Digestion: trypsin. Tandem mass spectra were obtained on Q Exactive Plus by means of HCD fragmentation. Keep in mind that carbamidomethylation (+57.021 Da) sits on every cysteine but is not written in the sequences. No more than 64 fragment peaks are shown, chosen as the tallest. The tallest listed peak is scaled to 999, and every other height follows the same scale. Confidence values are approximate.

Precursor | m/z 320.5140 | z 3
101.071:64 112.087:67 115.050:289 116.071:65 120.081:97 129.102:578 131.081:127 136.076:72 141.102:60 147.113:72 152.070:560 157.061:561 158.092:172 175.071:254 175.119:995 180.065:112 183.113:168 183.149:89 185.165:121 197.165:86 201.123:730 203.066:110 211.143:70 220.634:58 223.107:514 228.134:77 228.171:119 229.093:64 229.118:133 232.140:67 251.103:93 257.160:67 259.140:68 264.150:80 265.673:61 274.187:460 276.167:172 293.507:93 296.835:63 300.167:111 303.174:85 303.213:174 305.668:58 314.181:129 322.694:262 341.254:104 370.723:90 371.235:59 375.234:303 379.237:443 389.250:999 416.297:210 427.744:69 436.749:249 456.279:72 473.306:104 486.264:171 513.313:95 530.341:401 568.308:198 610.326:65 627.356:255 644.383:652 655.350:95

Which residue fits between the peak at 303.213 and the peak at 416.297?
Subtraction gives 113.084, which matches the residue mass of leucine or isoleucine (L/I) (113.084).

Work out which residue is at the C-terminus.
The residue is arginine (R).

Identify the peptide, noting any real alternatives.
SDLNNLKR
Certainty: near certain, 99%

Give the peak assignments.
175.119  y1
303.213  y2
416.297  y3
530.341  y4
265.673  y4^2
644.383  y5
322.694  y5^2
379.237  y6^2
436.749  y7^2
203.066  b2
158.092  y1-NH3
513.313  y4-NH3
257.160  y4-NH3^2
627.356  y5-NH3
314.181  y5-NH3^2
370.723  y6-NH3^2
427.744  y7-H2O^2
175.071  a2
112.087  immonium R-NH3

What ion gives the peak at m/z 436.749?
m/z 436.749 is due to y7^2, that is, the last 7 residues (DLNNLKR), charge 2+.